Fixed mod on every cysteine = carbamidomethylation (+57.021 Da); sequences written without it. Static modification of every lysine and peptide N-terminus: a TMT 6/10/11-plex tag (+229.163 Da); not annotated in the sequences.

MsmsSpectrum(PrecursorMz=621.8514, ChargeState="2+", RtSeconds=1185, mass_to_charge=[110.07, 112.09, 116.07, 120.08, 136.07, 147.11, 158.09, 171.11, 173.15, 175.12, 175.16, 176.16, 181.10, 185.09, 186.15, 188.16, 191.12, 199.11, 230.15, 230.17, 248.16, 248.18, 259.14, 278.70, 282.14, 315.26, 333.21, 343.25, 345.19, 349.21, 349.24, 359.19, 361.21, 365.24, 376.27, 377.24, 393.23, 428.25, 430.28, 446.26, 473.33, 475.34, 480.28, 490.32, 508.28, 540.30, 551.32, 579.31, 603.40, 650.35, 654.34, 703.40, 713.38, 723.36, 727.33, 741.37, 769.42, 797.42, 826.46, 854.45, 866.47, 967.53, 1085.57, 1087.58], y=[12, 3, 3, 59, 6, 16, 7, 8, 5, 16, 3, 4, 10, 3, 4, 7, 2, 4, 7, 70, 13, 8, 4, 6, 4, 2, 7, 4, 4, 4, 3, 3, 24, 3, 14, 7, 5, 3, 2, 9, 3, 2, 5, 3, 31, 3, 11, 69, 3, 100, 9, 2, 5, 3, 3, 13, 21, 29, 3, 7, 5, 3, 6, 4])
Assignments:
y1	175.12
y6	703.40
y7	866.47
b1	377.24
b2	540.30
b3	654.34
b4	741.37
b5	854.45
b6	967.53
y1-NH3	158.09
y2-NH3	259.14
b4-H2O	723.36
a1	349.24
a4	713.38
a5	826.46
int(NSLL)	428.25
Imm-R-NH3	112.09
Imm-F	120.08
Imm-Y	136.07
intact tag	230.17
Shortlist:
1. FYNSLLTR	high
PTMs: only the fixed ones | Formula: C55[13C]4H92N13[15N]O15 | Error: -7.1 ppm | Intensity explained: 32% | Bonds covered: 7 of 7 | Precursor neutral mass: 1241.688 Da

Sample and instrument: Proteins were cut into peptides with trypsin. Ions fragmented via HCD.